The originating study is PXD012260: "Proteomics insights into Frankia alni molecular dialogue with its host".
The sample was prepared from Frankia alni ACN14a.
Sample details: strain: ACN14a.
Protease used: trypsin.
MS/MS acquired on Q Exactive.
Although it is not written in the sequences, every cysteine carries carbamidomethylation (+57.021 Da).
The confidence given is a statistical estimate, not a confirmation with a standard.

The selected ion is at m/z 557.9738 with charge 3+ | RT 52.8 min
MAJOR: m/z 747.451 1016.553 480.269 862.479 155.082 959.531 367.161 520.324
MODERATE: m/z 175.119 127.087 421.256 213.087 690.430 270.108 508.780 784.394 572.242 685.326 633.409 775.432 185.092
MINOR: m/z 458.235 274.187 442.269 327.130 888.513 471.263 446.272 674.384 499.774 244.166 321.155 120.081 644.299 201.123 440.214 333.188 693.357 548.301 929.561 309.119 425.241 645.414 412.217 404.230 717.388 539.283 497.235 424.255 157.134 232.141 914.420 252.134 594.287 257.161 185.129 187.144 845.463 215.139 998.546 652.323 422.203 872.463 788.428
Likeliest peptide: ARDNDIVITDLLASR 90%
Error: +2.6 ppm
Explained intensity: 11%
Source protein: ABC transporter ATP-binding protein (FRAAL1581, Q0RQD9)
Protein's organism: Frankia alni
Neutral mass: 1670.900 Da
Order not fixed by the main ion series: A1-D5, D10-L11, A13-S14
Explained peaks: 175.12 = y1 | 784.39 = b7 | 572.24 = b5 | 685.33 = b6 | 775.43 = y7 | 888.51 = y8 | 446.27 = y4 | 674.38 = y6 | 333.19 = y3